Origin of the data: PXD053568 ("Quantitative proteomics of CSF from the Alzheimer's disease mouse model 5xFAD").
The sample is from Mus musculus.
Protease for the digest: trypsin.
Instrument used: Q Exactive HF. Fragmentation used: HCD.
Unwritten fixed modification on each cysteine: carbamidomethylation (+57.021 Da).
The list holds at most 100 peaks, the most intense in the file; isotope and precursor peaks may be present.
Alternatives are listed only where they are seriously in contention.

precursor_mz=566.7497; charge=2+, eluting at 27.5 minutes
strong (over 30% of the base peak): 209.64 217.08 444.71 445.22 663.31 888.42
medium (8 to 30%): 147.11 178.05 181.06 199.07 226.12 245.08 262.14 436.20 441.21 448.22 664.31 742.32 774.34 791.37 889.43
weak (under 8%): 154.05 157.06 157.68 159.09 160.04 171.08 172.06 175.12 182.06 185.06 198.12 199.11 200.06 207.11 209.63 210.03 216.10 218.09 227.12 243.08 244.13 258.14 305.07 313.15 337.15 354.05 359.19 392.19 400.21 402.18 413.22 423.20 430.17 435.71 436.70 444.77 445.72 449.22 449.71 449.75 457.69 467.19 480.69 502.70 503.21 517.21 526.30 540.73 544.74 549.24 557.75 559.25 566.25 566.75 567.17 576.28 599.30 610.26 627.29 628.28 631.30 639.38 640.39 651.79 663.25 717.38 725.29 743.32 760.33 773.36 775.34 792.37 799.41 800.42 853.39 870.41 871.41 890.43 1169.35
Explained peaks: 147.11 y1 +K, 262.14 y2 +D, 448.22 y3 +W, 576.28 y4 +Q, 663.31 y5 +S, 791.37 y6 +Q, 888.42 y7 +P, 444.71 y7^2, 245.08 b2 +DE, 244.13 y2-H2O, 559.25 y4-NH3, 773.36 y6-H2O, 774.34 y6-NH3, 870.41 y7-H2O, 435.71 y7-H2O^2, 436.20 y7-NH3^2, 217.08 a2, 557.75 precursor-H2O^2, 566.75 precursor^2, 198.12 internal PQ-CO, 216.10 internal QS, 226.12 internal PQ, 313.15 internal PQS, 402.18 internal SQW, 430.17 internal QWD, 441.21 internal PQSQ, 517.21 internal SQWD, 627.29 internal PQSQW, 742.32 internal PQSQWD, 159.09 imm W, 218.09 a2 iso1, 227.12 internal PQ iso1, 436.70 y7-NH3^2 iso1, 445.22 y7^2 iso1, 445.72 y7^2 iso2, 449.22 y3 iso1, 664.31 y5 iso1, 743.32 internal PQSQWD iso1, 775.34 y6-NH3 iso1, 792.37 y6 iso1, 889.43 y7 iso1, 890.43 y7 iso2
Match: DEPQSQWDK (confidence 99%)
Modified residues: none
Theoretical neutral mass: 1131.4833 Da
Precursor mass error: +1.4 ppm
Intensity explained: 74%
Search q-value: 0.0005
Source protein: Apolipoprotein A-I (Apoa1, Q00623)
Position in protein: 25-33
Neutral mass: 1131.485 Da
Order not shown by the fragments: D1-E2